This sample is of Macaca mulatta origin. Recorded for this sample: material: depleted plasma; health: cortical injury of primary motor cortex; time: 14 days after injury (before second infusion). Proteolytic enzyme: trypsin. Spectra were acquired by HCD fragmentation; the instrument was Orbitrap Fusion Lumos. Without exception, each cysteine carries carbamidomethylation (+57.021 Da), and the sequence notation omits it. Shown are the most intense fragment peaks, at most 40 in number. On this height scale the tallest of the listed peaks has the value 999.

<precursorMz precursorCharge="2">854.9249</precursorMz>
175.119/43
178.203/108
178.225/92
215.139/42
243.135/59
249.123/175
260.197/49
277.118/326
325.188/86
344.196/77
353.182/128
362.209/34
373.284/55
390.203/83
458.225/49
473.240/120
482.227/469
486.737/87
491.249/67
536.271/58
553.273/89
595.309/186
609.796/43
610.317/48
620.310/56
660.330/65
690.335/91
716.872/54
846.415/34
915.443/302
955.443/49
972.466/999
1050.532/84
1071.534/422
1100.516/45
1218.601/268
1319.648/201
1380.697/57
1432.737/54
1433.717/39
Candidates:
#1 FELTFVGPQHAGSYR	firm
PTMs: none
Molecular formula: C79H113N21O22
Calculated monoisotopic mass: 1707.8369 Da
Error: -1.0 ppm
Share of listed intensity explained: 71%
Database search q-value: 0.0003
Measured neutral mass: 1707.835 Da
Peptide ends: one end was not made by the enzyme
Residues the ladder does not order: F1-E2, P8-Q9, A11-Y14
Peak identities:
175.119/43 y1
178.203/108 unassigned
178.225/92 unassigned
215.139/42 int(LT)
243.135/59 int(EL)
249.123/175 a2
260.197/49 unassigned
277.118/326 b2
325.188/86 unassigned
344.196/77 unassigned
353.182/128 unassigned
362.209/34 a3
373.284/55 unassigned
390.203/83 b3
458.225/49 y8++
473.240/120 b4-H2O
482.227/469 unassigned
486.737/87 y9++
491.249/67 b4
536.271/58 y10++
553.273/89 y5
595.309/186 unassigned
609.796/43 unassigned
610.317/48 unassigned
620.310/56 b5-H2O
660.330/65 y12++
690.335/91 y6
716.872/54 y13++
846.415/34 parent-NH3++
915.443/302 y8
955.443/49 y9-NH3
972.466/999 y9
1050.532/84 unassigned
1071.534/422 y10
1100.516/45 unassigned
1218.601/268 y11
1319.648/201 y12
1380.697/57 unassigned
1432.737/54 y13
1433.717/39 unassigned